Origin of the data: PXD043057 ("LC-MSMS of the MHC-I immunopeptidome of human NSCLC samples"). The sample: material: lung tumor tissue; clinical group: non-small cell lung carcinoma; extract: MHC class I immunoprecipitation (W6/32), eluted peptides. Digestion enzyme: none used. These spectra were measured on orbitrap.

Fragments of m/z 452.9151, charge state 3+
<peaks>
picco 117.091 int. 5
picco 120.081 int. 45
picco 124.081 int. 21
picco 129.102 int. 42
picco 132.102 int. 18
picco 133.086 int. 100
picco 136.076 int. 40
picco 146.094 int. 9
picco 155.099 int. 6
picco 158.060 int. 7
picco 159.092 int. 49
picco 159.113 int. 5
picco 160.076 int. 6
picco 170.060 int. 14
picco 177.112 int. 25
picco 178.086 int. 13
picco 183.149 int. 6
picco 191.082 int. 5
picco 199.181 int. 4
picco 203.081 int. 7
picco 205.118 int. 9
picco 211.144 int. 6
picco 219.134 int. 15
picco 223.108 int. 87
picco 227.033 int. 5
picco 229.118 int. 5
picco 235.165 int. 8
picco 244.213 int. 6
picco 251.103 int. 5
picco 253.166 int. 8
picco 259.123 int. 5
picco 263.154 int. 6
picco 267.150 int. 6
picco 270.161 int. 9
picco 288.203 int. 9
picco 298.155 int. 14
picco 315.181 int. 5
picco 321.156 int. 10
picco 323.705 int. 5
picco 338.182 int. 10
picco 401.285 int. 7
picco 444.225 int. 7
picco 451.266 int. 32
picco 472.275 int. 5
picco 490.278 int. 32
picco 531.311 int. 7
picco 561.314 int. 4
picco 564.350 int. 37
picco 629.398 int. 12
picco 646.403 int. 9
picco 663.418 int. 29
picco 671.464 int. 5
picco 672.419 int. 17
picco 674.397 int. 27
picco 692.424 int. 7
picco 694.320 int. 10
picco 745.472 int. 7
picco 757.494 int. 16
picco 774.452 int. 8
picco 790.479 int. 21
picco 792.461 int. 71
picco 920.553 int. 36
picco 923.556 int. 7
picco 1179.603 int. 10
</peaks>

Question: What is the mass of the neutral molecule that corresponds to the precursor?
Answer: 1355.723 Da = 3 × (m/z − 1.00728).

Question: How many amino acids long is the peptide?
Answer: Length: 10 residues.

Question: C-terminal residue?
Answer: Tyrosine, written Y.

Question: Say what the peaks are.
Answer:
immonium Y: 136.076
immonium W: 159.092
a2: 223.108
internal EV: 229.118
b2: 251.103
internal WK: 315.181
y2-NH3: 321.156
y2: 338.182
internal WKE: 444.225
y3: 451.266
y4: 564.350
y5: 663.418
b5: 694.320
y6-H2O: 774.452
y6: 792.461
y7: 920.553

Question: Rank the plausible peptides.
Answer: SYWKEVLLRY (confidence 99%)

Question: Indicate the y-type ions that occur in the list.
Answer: y2, y3, y4, y5, y6 and y7.

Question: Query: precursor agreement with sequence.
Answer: Against the calculated m/z of 452.9152, the error is -0.2 ppm.